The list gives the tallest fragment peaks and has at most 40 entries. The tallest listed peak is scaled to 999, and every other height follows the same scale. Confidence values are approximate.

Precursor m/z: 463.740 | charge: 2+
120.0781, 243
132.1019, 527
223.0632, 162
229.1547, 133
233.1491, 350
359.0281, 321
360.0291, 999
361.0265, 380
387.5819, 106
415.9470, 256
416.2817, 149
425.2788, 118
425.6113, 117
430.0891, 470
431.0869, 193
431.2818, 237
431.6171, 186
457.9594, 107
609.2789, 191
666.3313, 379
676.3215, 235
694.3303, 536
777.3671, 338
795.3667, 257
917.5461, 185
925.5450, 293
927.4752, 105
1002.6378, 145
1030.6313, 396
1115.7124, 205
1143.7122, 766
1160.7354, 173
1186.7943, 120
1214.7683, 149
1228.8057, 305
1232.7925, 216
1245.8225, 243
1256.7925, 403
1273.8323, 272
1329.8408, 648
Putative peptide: APHGPSFTI
Estimated probability: 0.90
Alternatives: n/a
Bonds covered: 2 of 8
Species: Homo sapiens
Neutral mass: 925.465 Da
Order taken from the database: A1-F7
Interpreted peaks: [(120.0781, "F immonium"), (132.1019, "y1+"), (233.1491, "y2+"), (666.3313, "a7+"), (676.3215, "b7-H2O+"), (694.3303, "b7+"), (777.3671, "b8-H2O+"), (795.3667, "b8+")]

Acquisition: The sample under study is from Homo sapiens. Sample conditions: strain: C1R.B*07:02; material: B-lymphoblastoid cells; genotype: transfected with HLA-B*07:02; treatment: uninfected; extract: HLA class I peptides immunopurified with W6/32 antibody; fraction: pool 9. Digestion enzyme: none used. Data acquired on Q Exactive.